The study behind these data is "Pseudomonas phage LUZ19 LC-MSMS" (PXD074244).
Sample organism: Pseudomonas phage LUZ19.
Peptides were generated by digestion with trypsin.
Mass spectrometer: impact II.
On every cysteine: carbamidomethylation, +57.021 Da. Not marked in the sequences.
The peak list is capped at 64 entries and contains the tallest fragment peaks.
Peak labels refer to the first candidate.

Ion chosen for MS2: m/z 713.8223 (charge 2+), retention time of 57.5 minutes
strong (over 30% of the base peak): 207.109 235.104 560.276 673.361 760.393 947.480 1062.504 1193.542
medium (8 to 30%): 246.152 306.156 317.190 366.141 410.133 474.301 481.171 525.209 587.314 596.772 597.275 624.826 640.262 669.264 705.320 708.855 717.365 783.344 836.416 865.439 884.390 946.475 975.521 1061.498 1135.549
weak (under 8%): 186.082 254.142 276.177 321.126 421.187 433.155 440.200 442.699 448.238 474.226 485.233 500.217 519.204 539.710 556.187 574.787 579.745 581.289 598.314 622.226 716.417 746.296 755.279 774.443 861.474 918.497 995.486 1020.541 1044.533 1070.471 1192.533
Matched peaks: 760.393: y7 | 560.276: y5 | 235.104: b2 | 673.361: y6 | 207.109: a2 | 481.171: b4 | 705.320: precursor-NH3²⁺ | 1061.498: y9 | 946.475: y8 | 410.133: internal-YMD | 366.141: b3 | 246.152: y2 | 317.190: y3 | 596.772: y10²⁺ | 433.155: internal-MDW | 1192.533: y10
Hits:
  AYMDWSIDQAAR - almost certain, 99%
Modified residues: none
Chemical formula: C62H91N17O20S
Calculated mass: 1425.6347 Da
Mass error: -3.3 ppm
Matched intensity: 40%
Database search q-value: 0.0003
Protein: Internal virion protein (gp36, A9J7C3)
Position in protein: 176-187
Neutral mass: 1425.630 Da
Residues whose order the peaks leave open: A1-Y2, D8-Q9, A11-R12